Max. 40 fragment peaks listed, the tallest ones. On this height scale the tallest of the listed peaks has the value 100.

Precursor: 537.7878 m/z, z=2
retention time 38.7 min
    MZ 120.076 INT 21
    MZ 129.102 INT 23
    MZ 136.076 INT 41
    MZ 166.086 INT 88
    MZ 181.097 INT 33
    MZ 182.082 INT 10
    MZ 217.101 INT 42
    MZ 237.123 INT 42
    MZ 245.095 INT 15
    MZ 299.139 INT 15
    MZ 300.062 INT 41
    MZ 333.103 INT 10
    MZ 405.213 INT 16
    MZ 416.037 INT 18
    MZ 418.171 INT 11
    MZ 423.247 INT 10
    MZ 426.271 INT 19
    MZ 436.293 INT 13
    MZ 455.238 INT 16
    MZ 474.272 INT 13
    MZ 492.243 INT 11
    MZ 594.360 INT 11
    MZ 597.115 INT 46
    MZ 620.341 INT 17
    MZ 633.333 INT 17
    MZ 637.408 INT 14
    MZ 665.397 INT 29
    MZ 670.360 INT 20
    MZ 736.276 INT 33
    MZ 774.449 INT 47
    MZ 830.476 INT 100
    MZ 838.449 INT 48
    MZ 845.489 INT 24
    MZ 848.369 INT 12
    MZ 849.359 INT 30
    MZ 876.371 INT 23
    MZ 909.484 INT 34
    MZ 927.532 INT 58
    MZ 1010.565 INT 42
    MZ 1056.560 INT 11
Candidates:
1. M(+15.99)PPLKSPAAF	confident
Formula: C50H79N11O13S | Precursor error: +2.9 ppm | Matched intensity: 57% | Observed mass: 1073.561 Da
What each peak is:
m/z 166.086: y1
m/z 181.097: b2-CH4SO
m/z 217.101: a2
m/z 237.123: y2
m/z 245.095: b2
m/z 405.213: y4
m/z 426.271: PLKS internal
m/z 436.293: PPLK internal
m/z 492.243: y5
m/z 594.360: PLKSPA internal
m/z 620.341: y6
m/z 670.360: b6
m/z 774.449: b8-CH4SO
m/z 830.476: y8
m/z 838.449: b8
m/z 845.489: b9-CH4SO
m/z 909.484: b9
m/z 927.532: y9

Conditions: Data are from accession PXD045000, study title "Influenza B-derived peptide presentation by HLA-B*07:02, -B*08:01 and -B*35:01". The sample analysed here came from Homo sapiens. Enzyme field: none; sample not digested. MS instrument: Q Exactive.